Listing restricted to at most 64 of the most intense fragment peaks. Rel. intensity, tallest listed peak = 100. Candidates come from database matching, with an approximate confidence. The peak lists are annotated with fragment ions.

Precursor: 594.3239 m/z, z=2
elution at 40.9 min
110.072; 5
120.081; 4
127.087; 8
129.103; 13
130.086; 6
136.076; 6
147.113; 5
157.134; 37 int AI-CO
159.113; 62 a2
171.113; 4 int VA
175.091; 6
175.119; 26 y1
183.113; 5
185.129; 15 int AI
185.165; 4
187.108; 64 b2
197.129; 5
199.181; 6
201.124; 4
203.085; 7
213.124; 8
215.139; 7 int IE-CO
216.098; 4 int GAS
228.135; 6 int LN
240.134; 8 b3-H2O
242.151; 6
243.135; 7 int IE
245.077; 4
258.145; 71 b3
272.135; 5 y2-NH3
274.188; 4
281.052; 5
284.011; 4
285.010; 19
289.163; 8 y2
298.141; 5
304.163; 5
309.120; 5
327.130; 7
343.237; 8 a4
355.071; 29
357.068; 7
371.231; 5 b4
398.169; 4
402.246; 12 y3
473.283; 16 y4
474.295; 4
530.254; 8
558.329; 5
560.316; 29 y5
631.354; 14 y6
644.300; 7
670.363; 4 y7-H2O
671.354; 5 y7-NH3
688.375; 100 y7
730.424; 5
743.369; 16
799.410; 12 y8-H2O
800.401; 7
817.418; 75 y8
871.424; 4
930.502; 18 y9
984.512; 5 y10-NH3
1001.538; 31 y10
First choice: SVAIEGASALNR (confidence 99%)
Calculated mass: 1186.6306 Da
Mass error: +2.2 ppm
Bond coverage: 10 of 11
Protein match: Cytoplasmic dynein 1 intermediate chain 1 (DYNC1I1, O14576)
Residues: 572-583
Species: Homo sapiens

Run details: The sample under study is from Homo sapiens. The data were collected using HCD fragmentation.